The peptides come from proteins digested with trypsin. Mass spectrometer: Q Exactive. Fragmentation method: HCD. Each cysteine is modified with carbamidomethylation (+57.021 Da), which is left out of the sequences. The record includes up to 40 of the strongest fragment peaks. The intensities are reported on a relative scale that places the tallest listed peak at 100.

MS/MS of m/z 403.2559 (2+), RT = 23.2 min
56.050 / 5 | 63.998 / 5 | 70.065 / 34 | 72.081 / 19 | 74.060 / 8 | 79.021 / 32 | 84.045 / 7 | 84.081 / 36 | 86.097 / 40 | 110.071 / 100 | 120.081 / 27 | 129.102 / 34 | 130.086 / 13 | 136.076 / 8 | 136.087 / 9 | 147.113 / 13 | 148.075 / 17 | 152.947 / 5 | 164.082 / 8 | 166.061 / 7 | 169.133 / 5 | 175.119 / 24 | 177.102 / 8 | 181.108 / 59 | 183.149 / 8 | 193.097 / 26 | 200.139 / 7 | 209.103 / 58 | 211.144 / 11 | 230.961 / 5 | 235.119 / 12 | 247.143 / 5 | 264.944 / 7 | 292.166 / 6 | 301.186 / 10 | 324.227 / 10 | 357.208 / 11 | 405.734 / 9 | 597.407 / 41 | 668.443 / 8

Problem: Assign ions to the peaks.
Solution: 175.119 y1 | 597.407 y5 | 668.443 y6 | 209.103 b2 | 181.108 a2 | 183.149 PL-CO internal | 211.144 PL internal | 324.227 PLL internal | 70.065 P immonium | 72.081 V immonium | 86.097 L/I immonium | 110.071 H immonium

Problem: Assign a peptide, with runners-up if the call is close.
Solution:
1. HAPLLVR, probability 0.95

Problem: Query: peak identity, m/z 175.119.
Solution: m/z 175.119 is identified as y1, representing the last residue (R), charge 1+.

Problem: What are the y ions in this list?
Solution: y1, y5 and y6.

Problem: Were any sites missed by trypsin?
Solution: None.